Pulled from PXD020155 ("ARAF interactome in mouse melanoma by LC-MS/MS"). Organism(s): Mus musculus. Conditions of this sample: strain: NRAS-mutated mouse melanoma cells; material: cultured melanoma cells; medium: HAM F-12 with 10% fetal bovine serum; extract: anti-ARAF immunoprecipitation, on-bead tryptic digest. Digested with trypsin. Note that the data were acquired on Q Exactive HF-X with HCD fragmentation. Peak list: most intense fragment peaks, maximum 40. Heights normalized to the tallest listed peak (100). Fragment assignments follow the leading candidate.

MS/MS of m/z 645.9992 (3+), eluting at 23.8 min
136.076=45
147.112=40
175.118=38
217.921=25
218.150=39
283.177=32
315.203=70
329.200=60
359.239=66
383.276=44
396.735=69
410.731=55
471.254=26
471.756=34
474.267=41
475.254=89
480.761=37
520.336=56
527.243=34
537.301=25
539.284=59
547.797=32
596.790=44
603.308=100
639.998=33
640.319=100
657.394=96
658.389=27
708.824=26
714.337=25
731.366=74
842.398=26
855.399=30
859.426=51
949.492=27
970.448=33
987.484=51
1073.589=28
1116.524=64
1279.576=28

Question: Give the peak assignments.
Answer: 175.118 is y1, 359.239 is y3, 474.267 is y4, 603.308 is y5, 731.366 is y6, 859.426 is y7, 987.484 is y8, 1116.524 is y9, 1279.576 is y10, 708.824 is y11++, 855.399 is y13++, 383.276 is b3, 520.336 is b4, 657.394 is b5, 329.200 is b5++, 410.731 is b6++, 949.492 is b7, 475.254 is b7++, 539.284 is b8++, 714.337 is y6-NH3, 842.398 is y7-NH3, 970.448 is y8-NH3, 639.998 is parent-H2O+++, 640.319 is parent-NH3+++, 136.076 is Imm-Y

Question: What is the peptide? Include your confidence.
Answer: LLRHHYEQQQEDLAR (99%)

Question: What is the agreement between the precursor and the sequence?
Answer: From the calculated m/z, 645.9976, an error of +2.4 ppm follows.

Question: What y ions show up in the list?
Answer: y1, y3, y4, y5, y6, y7, y8, y9, y10, y11 and y13.

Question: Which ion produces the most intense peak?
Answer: That peak, m/z 603.308, is y5: the last 5 residues (EDLAR), charge 1+.